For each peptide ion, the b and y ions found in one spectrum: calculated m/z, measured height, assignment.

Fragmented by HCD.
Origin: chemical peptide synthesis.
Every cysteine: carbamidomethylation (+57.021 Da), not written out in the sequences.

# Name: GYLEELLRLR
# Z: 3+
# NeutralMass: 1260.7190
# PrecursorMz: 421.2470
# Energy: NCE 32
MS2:
(175.119, 6) y1
(221.092, 6) b2
(288.203, 2) y2
(335.740, 7) y5²⁺
(400.261, 15) y6²⁺
(464.782, 41) y7²⁺
(521.324, 100) y8²⁺

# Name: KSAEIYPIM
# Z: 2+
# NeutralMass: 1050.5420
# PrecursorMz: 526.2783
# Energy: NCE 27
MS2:
(150.058, 41) y1
(263.142, 6) y2
(346.684, 10) b6²⁺
(360.195, 20) y3
(395.211, 19) b7²⁺
(416.214, 2) b4
(451.753, 1) b8²⁺
(523.258, 10) y4
(529.298, 15) b5
(692.361, 100) b6
(789.414, 11) b7
(836.422, 5) y7
(902.498, 48) b8

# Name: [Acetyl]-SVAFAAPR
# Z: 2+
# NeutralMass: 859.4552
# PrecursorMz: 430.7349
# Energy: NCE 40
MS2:
(175.119, 53) y1
(229.118, 41) b2
(272.172, 33) y2
(281.161, 3) y5²⁺
(300.155, 29) b3
(343.209, 35) y3
(414.246, 97) y4
(447.224, 3) b4
(561.314, 100) y5
(632.352, 76) y6
(731.420, 2) y7

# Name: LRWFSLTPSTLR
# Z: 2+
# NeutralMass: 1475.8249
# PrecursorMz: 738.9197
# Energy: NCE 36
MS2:
(175.119, 100) y1
(270.192, 54) b2
(288.203, 9) y2
(573.336, 54) y5
(603.340, 3) b4
(674.383, 54) y6
(682.378, 12) y11²⁺
(690.372, 12) b5
(787.467, 30) y7
(803.456, 27) b6
(874.499, 70) y8
(904.504, 60) b7
(1021.568, 67) y9
(1088.589, 13) b9
(1189.636, 25) b10
(1207.647, 84) y10
(1302.720, 6) b11

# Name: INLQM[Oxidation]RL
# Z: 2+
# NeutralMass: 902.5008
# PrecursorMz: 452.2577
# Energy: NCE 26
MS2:
(132.102, 26) y1
(228.134, 71) b2
(288.203, 5) y2
(338.694, 17) y5²⁺
(341.218, 9) b3
(386.710, 5) b6²⁺
(395.716, 15) y6²⁺
(435.238, 30) y3
(563.297, 58) y4
(676.381, 100) y5
(772.413, 10) b6
(790.424, 86) y6

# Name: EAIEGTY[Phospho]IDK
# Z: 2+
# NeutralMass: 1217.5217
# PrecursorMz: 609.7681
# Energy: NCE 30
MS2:
(147.113, 10) y1
(201.087, 44) b2
(262.140, 14) y2
(314.171, 8) b3
(360.154, 2) y5²⁺
(375.224, 11) y3
(509.728, 5) y8²⁺
(618.253, 13) y4
(719.301, 11) y5
(776.323, 100) y6
(905.365, 39) y7
(957.396, 4) b8
(1018.449, 18) y8
(1089.486, 1) y9